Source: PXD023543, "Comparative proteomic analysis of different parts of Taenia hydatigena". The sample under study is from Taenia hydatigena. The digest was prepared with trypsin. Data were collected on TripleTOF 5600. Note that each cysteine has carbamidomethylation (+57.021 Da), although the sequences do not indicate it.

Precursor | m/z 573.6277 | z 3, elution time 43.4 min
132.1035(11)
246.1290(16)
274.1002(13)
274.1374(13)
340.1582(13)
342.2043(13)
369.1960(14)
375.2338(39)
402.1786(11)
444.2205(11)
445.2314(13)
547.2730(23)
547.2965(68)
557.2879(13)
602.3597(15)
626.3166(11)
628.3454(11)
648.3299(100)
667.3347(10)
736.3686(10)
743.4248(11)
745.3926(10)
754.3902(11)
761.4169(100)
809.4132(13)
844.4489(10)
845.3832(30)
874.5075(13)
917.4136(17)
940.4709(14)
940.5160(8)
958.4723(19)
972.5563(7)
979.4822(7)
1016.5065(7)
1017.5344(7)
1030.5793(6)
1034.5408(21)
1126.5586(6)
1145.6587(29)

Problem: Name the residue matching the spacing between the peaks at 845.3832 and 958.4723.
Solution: The interval measures 113.0891 and matches leucine or isoleucine (L/I), residue mass 113.0841.

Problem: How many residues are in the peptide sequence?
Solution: Residue count: 16.

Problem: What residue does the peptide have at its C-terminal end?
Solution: Arginine (R).

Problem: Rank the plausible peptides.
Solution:
1. DGTGLLQCLLTGDLSR (confidence 99%)

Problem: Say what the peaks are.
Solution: [(648.3299, "y6"), (761.4169, "y7"), (375.2338, "y3"), (845.3832, "b8"), (547.2730, "y5"), (1034.5408, "y9"), (958.4723, "b9"), (940.4709, "b9-H2O"), (274.1002, "b3"), (557.2879, "b6"), (874.5075, "y8"), (402.1786, "int LQC"), (667.3347, "b7-H2O"), (1016.5065, "y9-H2O")]

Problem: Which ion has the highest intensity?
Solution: m/z: 648.3299 | Ion: y6 | Description: the last 6 residues (TGDLSR), charge 1+

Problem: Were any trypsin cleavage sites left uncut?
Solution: Zero.